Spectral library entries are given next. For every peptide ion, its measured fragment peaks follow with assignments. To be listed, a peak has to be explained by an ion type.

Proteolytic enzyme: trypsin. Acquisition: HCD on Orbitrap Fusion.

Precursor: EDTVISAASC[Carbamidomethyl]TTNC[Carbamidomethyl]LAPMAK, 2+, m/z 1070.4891
[
201.122 68 (y2-17);
218.149 141 (y2);
300.137 96 (internal-APM);
349.188 58 (y3);
417.197 105 (a4);
427.181 342 (b4-18);
445.192 256 (b4);
446.242 999 (y4);
517.279 181 (y5);
558.275 96 (b5);
630.362 62 (y6);
698.334 47 (b7-18);
769.372 39 (b8-18);
787.385 53 (b8);
790.393 57 (y7);
904.432 49 (y8);
1005.484 60 (y9);
1106.527 81 (y10);
1266.560 87 (y11);
1353.582 259 (y12);
1424.626 138 (y13);
1425.634 168 (y13 13C);
1495.657 84 (y14);
1496.672 115 (y14 13C);
1582.698 290 (y15);
1695.773 60 (y16);
1696.776 68 (y16 13C)
]
Estimated confidence: 0.99

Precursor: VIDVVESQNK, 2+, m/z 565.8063
[
129.102 358 (y1-18);
130.086 113 (y1-17);
147.113 189 (y1);
185.165 999 (a2);
213.159 246 (b2);
261.156 79 (y2);
328.186 352 (b3);
399.260 51 (a4);
427.254 45 (b4);
476.246 173 (y4);
605.288 194 (y5);
704.356 396 (y6);
803.424 162 (y7);
918.450 602 (y8);
1031.532 56 (y9)
]
Estimated confidence: 0.99

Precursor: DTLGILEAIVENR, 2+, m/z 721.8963
[
143.118 36 (internal-LG-28);
158.092 12 (y1-17);
171.113 32 (internal-LG);
175.119 76 (y1);
187.144 42 (internal-TL-28);
189.087 89 (a2);
197.128 11 (internal-TL-18);
199.071 78 (b2-18);
199.180 16 (internal-IL-28);
201.123 18 (internal-VE-28);
215.139 44 (internal-TL);
217.082 169 (b2);
227.175 13 (internal-IL);
229.118 19 (internal-VE);
243.134 36 (internal-LE);
254.150 12 (internal-TLG-18);
272.135 37 (y2-17);
272.160 28 (internal-TLG);
284.197 64 (internal-LGI);
289.162 181 (y2);
302.171 13 (a3);
312.155 226 (b3-18);
314.171 48 (internal-LEA);
330.166 73 (b3);
343.161 18 (internal-VEN);
359.192 21 (a4);
369.177 97 (b4-18);
385.245 23 (internal-TLGI);
387.187 549 (b4);
400.193 12 (y3-18);
401.178 19 (y3-17);
413.239 30 (internal-GILE);
418.204 114 (y3);
427.255 19 (internal-ILEA);
472.276 83 (a5);
482.261 59 (b5-18);
500.271 110 (b5);
517.273 198 (y4);
585.360 11 (a6);
595.345 23 (b6-18);
613.353 22 (b6);
630.357 189 (y5);
684.369 14 (y6-17);
701.394 369 (y6);
742.398 14 (b7);
795.422 15 (b8-18);
812.425 38 (y7-18);
813.427 42 (b8);
830.436 552 (y7);
925.508 13 (y8-18);
926.498 30 (y8-17);
943.519 999 (y8);
1056.603 147 (y9);
1095.614 10 (y10-18);
1096.607 14 (y10-17);
1113.624 438 (y10);
1226.709 45 (y11)
]
Estimated confidence: 0.99